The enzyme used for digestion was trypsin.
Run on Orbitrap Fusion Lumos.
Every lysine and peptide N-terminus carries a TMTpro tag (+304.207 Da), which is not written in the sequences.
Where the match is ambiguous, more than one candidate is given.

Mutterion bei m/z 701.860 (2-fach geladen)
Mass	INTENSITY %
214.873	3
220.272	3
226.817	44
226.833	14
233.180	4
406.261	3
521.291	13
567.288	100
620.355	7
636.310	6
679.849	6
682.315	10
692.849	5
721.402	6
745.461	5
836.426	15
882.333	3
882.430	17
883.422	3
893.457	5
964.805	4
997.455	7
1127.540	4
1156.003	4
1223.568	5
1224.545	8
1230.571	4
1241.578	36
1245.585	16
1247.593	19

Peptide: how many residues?
10 residues long.

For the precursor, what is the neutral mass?
First m/z − 1.00728, then × 2: 1401.705 Da.

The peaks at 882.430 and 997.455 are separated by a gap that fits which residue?
The residue mass of aspartate (D) is 115.027, which matches the gap of 115.025.

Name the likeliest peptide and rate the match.
TDVTN[+0.9840]GYATR
Confidence: 0.99

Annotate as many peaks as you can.
mz,ion
406.261,b1
521.291,b2
567.288,y5
620.355,b3
682.315,y6
692.849,precursor-H2O++
721.402,b4
836.426,b5
882.430,y8
893.457,b6
997.455,y9
1127.540,b8

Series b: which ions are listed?
b1, b2, b3, b4, b5, b6 and b8.

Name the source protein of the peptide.
TolB protein (Bd0632, Q6MQ52), residues 89 to 98.

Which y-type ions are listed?
y5, y6, y8 and y9.